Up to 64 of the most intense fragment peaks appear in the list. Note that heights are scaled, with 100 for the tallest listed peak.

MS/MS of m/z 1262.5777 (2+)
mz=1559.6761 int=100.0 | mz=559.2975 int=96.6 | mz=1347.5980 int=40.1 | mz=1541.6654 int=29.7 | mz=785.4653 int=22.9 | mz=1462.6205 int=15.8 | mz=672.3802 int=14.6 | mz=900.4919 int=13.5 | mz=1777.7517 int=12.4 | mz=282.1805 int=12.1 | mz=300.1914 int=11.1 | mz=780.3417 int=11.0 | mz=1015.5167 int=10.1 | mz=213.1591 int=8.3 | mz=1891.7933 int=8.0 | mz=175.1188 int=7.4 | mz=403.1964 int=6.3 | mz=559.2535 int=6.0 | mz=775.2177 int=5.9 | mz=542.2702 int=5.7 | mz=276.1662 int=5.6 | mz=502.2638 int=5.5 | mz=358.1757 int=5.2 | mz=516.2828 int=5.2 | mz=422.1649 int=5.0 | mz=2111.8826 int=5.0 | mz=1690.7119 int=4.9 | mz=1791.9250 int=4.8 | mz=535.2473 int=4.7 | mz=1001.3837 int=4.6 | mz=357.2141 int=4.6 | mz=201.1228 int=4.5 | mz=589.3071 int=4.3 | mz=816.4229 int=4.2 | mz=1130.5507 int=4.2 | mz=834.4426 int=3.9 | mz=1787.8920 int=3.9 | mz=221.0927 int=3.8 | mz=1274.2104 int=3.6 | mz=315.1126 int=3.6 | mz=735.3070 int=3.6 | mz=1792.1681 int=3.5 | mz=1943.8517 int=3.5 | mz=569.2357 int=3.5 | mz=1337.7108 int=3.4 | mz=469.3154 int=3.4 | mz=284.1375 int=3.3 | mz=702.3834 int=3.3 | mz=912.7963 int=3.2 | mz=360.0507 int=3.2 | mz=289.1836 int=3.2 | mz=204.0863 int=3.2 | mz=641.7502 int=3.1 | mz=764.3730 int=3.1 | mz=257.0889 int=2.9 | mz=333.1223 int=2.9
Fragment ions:
- 175.1188: y1
- 276.1662: y2
- 559.2975: y4
- 672.3802: y5
- 785.4653: y6
- 900.4919: y7
- 1015.5167: y8
- 1130.5507: y9
- 1347.5980: y11
- 1462.6205: y12
- 1559.6761: y13
- 780.3417: y13++
- 1690.7119: y14
- 1777.7517: y15
- 1891.7933: y16
- 2111.8826: y18
- 213.1591: b2
- 300.1914: b3
- 542.2702: y4-NH3
- 1541.6654: y13-H2O
- 282.1805: b3-H2O
- 816.4229: b8-H2O
- 201.1228: int(SI)
- 221.0927: int(GY)
- 284.1375: int(PW)
- 315.1126: int(NSM-H2O)
- 333.1223: int(NSM)
- 357.2141: int(VSIG)
- 422.1649: int(GYNS)
Interpretation: IVSIGYNSMPN[Deamidated]GC[Carbamidomethyl]DDDLLPWTR
Match probability: 99%
Modifications: deamidation on N11 and carbamidomethylation on C13
Calculated mass: 2523.1410 Da
Precursor error: -0.1 ppm
Explained intensity: 81%
Backbone bonds with an ion: 17 of 21
From protein: Deoxycytidylate deaminase (A0A671VX37)
Measured neutral mass: 2523.141 Da
Order taken from the database: I1-V2, G5-Y6, G12-C13, P19-W20

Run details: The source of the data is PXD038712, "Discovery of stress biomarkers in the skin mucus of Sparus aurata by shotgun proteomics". Source organism: Sparus aurata. Sample conditions: material: skin mucus; treatment: hypoxia. The proteins underwent trypsin digestion. Run on Q Exactive.